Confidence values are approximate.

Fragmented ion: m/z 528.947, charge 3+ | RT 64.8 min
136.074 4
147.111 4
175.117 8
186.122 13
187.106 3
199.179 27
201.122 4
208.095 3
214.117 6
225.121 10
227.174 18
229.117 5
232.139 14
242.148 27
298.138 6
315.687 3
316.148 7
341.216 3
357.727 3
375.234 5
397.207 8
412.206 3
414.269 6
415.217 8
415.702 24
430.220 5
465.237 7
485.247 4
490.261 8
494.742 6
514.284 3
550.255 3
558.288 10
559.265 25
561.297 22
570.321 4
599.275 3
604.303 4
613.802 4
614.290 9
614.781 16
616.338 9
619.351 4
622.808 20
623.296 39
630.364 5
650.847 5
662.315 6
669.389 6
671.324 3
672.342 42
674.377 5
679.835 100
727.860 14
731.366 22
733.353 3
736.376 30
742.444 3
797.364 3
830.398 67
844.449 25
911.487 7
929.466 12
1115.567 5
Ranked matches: {"LQVESVVPEKEDGR": 0.99}
Molecular formula: C67H113N19O25; Explained intensity: 42%; Species: Enterocloster hominis; Observed mass: 1583.819 Da; Residues whose order the peaks leave open: S5-V6, K10-D12
Interpreted peaks:
136.074 4 ?
147.111 4 ?
175.117 8 y1
186.122 13 ?
187.106 3 ?
199.179 27 ?
201.122 4 ?
208.095 3 ?
214.117 6 ?
225.121 10 b2-NH3
227.174 18 ?
229.117 5 ?
232.139 14 y2
242.148 27 b2
298.138 6 internal VES-H2O
315.687 3 ?
316.148 7 internal VES
341.216 3 b3
357.727 3 ?
375.234 5 ?
397.207 8 ?
412.206 3 ?
414.269 6 ?
415.217 8 internal VESV
415.702 24 y7++
430.220 5 ?
465.237 7 y8++
485.247 4 ?
490.261 8 ?
494.742 6 ?
514.284 3 ?
550.255 3 ?
558.288 10 y10++
559.265 25 ?
561.297 22 ?
570.321 4 ?
599.275 3 ?
604.303 4 y5
613.802 4 y11-H2O++
614.290 9 y11-NH3++
614.781 16 ?
616.338 9 ?
619.351 4 ?
622.808 20 y11++
623.296 39 ?
630.364 5 ?
650.847 5 ?
662.315 6 ?
669.389 6 ?
671.324 3 ?
672.342 42 y12++
674.377 5 ?
679.835 100 ?
727.860 14 y13-NH3++
731.366 22 ?
733.353 3 y6
736.376 30 y13++
742.444 3 ?
797.364 3 ?
830.398 67 y7
844.449 25 ?
911.487 7 ?
929.466 12 y8
1115.567 5 y10

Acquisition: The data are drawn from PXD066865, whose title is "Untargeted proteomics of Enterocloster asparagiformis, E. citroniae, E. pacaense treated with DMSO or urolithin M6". The sample: material: cell lysate; treatment: vehicle (DMSO); time: 4 h. Protein cleavage by trypsin. The experiment used Orbitrap Fusion as its mass spectrometer.